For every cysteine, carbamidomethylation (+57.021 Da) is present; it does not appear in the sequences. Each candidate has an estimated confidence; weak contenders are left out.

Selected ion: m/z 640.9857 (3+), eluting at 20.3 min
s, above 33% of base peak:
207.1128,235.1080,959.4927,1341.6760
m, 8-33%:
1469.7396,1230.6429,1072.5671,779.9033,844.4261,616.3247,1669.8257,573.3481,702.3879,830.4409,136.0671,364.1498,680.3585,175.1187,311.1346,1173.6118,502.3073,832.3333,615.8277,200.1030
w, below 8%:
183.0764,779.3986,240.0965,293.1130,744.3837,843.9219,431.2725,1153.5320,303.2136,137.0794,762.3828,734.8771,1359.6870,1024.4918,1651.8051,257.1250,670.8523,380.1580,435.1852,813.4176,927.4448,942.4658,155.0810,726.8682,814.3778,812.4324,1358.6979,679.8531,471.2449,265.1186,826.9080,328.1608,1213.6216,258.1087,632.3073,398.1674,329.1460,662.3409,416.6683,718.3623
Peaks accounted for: 175.1187: y1 +R; 303.2136: y2 +K; 431.2725: y3 +Q; 502.3073: y4 +A; 573.3481: y5 +A; 702.3879: y6 +E; 830.4409: y7 +Q; 959.4927: y8 +E; 1072.5671: y9 +L; 1173.6118: y10 +T; 1230.6429: y11 +G; 615.8277: y11^2+; 1358.6979: y12 +Q; 679.8531: y12^2+; 779.3986: y14^2+ +AQ; 843.9219: y15^2+ +E; 235.1080: b2 +AY; 364.1498: b3 +E; 435.1852: b4 +A; 812.4324: y7-H2O; 813.4176: y7-NH3; 942.4658: y8-NH3; 471.2449: y8-H2O^2+; 1213.6216: y11-NH3; 1341.6760: y12-NH3; 670.8523: y12-H2O^2+; 1469.7396: y13-NH3; 734.8771: y13-H2O^2+; 1669.8257: y15-NH3; 832.3333: b8-NH3; 207.1128: a2; 200.1030: int. AQ; 240.0965: int. EQ-H2O; 257.1250: int. QQ; 258.1087: int. EQ; 265.1186: int. YE-CO; 293.1130: int. YE; 311.1346: int. EAQ-H2O; 328.1608: int. AQQ; 329.1460: int. EAQ
What it could be:
1. AYEAQQGTLEQEAAQKR (high)
Modifications: none
Theoretical neutral mass: 1919.9337 Da
Precursor error: +0.8 ppm
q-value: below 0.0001
From protein: Structural maintenance of chromosomes protein (SMACR_04013, A0A8S8ZMK8)
Protein positions: 823-839
Stretches of unproven order: A1-Y2

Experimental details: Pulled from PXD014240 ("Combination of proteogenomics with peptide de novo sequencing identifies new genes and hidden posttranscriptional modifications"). Organism: Sordaria macrospora. Experimental condition: strain: R19027 (wild type); genotype: wild type; genome: PRJNA391581; material: mycelium; time: 7 days; medium: BMM liquid medium; method: trypsin digestion, pH 8. Digestion of the proteins employed trypsin.